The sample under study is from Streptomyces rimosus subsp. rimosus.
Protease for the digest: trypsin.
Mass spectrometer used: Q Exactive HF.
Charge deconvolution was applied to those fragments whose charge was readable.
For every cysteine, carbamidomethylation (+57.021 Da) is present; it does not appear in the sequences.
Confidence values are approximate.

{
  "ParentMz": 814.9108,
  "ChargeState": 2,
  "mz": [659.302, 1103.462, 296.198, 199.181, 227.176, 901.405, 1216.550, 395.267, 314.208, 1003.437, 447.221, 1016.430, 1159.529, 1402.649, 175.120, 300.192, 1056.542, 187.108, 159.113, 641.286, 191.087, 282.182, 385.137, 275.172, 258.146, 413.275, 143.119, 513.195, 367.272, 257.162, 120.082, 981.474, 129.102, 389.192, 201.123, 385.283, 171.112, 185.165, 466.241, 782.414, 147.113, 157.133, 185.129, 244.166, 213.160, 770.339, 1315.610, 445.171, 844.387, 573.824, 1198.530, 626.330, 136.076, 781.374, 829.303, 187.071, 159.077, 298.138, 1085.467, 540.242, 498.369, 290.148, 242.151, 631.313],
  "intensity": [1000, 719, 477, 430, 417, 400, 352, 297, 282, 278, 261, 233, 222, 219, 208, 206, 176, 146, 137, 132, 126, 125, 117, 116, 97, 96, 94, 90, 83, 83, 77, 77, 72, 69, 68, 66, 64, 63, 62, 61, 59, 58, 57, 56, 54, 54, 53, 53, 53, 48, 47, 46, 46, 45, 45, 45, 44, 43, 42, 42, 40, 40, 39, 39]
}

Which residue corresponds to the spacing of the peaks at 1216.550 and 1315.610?
A residue mass of 99.068, that of valine (V), matches the observed gap of 99.060.

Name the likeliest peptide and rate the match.
1. LLSVLSDGGQPDGDQK (firm, 99%)

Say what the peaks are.
y6 659.302, y11 1103.462, b3-H2O 296.198, a2 199.181, b2 227.176, y9 901.405, y12 1216.550, b4-H2O 395.267, b3 314.208, y4 447.221, y10 1016.430, y14 1402.649, internal LSV 300.192, internal SV 187.108, internal SV-CO 159.113, y6-H2O 641.286, internal LSV-H2O 282.182, internal PDGD 385.137, y2 275.172, y2-NH3 258.146, b4 413.275, internal PDGDQ 513.195, y2-H2O 257.162, y1-H2O 129.102, internal LS 201.123, a4 385.283, internal VL-CO 185.165, y1 147.113, internal VL 213.160, y7-NH3 770.339, y13 1315.610, y8 844.387, y12-H2O 1198.530

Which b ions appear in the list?
b2, b3 and b4.

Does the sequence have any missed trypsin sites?
No missed cleavages.